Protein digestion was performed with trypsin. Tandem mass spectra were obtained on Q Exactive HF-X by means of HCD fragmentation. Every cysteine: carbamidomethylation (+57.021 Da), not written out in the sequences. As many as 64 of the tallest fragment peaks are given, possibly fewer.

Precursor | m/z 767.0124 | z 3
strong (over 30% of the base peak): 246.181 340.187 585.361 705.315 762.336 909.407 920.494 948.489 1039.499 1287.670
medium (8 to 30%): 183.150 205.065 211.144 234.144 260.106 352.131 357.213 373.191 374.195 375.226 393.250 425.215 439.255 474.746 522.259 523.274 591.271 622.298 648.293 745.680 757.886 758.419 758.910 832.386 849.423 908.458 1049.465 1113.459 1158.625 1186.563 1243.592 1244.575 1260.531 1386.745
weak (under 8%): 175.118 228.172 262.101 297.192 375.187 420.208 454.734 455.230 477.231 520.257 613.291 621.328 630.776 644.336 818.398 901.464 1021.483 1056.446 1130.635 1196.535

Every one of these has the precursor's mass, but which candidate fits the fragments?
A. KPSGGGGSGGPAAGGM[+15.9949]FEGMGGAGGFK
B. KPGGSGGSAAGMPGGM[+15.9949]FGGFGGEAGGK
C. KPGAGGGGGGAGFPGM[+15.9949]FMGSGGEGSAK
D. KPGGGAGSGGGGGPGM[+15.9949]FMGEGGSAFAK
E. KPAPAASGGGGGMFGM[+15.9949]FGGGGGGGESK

Option: E; peptide: KPAPAASGGGGGMFGM[+15.9949]FGGGGGGGESK.

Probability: 99%
Ion assignments: 234.14 y2; 297.19 b3; 352.13 internal-FGM[+15.9949]; 420.21 y4; 454.73 b12++; 477.23 y5; 520.26 b13++; 591.27 y7; 613.29 b15-H2O++; 622.30 b15++; 630.78 y14++; 648.29 y8; 705.32 y9; 745.68 p-CH4SO+++; 762.34 y10; 908.46 b12; 909.41 y11; 1021.48 b13-H2O; 1039.50 b13; 1049.47 y13-CH4SO; 1056.45 y12; 1113.46 y13; 1186.56 b14; 1196.54 y14-CH4SO; 1243.59 b15; 1260.53 y14